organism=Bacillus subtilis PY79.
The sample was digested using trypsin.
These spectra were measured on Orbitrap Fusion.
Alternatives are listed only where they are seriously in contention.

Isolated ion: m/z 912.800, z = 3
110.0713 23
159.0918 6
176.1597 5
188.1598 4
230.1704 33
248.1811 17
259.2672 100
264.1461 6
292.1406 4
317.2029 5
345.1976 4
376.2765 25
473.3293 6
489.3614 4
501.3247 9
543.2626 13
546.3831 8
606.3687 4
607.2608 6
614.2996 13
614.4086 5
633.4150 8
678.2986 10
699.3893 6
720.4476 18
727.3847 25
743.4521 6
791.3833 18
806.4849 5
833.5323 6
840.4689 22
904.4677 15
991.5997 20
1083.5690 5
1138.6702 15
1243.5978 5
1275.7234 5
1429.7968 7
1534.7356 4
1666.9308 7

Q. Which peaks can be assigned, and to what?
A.
| m/z | ion |
|---|---|
| 376.28 | y1 |
| 489.36 | y2 |
| 546.38 | y3 |
| 633.42 | y4 |
| 720.45 | y5 |
| 833.53 | y6 |
| 991.60 | y8 |
| 1138.67 | y9 |
| 1275.72 | y10 |
| 1429.80 | y12 |
| 345.20 | b1 |
| 607.26 | b3 |
| 678.30 | b4 |
| 791.38 | b5 |
| 904.47 | b6 |
| 543.26 | b3-CH4SO |
| 614.30 | b4-CH4SO |
| 727.38 | b5-CH4SO |
| 840.47 | b6-CH4SO |
| 1083.57 | b8-CH4SO |
| 1243.60 | b9-CH4SO |
| 1534.74 | b12-CH4SO |
| 317.20 | a1 |
| 292.14 | internal-PGH |
| 110.07 | immonium H |
| 159.09 | immonium W |
| 230.17 | whole tag |

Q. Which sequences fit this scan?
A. [+229.1629]-DM[+15.9949]DAIIWGC[+57.0215]PGHFGTISSGLK[+229.1629]
Confidence: 99%
Could also be: none found

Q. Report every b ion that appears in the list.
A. b1, b3, b4, b5 and b6.

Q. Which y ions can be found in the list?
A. y1, y2, y3, y4, y5, y6, y8, y9, y10 and y12.

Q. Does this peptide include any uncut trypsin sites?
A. No missed sites.